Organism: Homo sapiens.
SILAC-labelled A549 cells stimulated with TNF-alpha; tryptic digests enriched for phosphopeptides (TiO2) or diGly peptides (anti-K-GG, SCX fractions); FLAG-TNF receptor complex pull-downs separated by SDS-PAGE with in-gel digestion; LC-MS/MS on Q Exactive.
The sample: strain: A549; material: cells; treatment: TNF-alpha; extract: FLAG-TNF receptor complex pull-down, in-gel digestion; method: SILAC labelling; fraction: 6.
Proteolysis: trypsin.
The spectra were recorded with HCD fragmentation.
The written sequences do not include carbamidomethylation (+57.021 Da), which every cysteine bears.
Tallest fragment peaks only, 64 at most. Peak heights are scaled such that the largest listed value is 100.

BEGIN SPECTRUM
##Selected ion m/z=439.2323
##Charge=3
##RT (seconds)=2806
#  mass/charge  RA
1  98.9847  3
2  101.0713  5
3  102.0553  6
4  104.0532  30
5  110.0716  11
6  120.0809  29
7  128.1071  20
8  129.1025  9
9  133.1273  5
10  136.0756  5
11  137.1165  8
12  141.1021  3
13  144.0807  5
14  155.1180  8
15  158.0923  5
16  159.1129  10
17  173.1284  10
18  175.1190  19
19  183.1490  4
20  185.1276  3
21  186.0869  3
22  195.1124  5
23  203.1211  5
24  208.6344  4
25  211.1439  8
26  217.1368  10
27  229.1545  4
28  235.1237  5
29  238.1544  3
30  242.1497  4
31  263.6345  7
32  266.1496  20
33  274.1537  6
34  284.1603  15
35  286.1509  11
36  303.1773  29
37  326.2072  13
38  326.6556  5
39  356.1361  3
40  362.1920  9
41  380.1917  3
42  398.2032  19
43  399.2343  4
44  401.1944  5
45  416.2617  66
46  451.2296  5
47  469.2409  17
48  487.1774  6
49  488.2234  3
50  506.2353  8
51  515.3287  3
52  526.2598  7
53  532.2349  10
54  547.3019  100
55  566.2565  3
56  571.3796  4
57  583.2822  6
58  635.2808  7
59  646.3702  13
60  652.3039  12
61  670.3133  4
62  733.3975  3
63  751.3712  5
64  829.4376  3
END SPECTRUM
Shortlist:
1. (+42.01)-IQNAGGSVMIQR [high, 99%]
Modifications: acetylation on the N-terminus; Formula: C54H94N18O18S; Calculated mass: 1314.6714 Da; Matched intensity: 65%; Bond coverage: 10 of 11; Measured neutral mass: 1314.675 Da; Order not shown by the fragments: I1-Q2
Peak annotations:
y_4+: 547.3019
y_3+: 416.2617
imm(M): 104.0532
y_2+: 303.1773
a_1+: 128.1071
b_2-H2O+: 266.1496
b_3+: 398.2032
y_1+: 175.1190
b_4+: 469.2409
b_2+: 284.1603
y_5+: 646.3702
b_7-H2O+: 652.3039
y_2-NH3+: 286.1509
b_5+: 526.2598
b_6+: 583.2822
y_4++: 274.1537
y_1-NH3+: 158.0923
b_4-H2O+: 451.2296
imm(Q): 101.0713
b_8-H2O+: 751.3712
internal-IQ: 242.1497
y_3-NH3+: 399.2343
b_7+: 670.3133
y_3++: 208.6344
b_6-NH3+: 566.2565
internal-NA: 186.0869
y_8-H2O+: 829.4376
y_6+: 733.3975
b_3-H2O+: 380.1917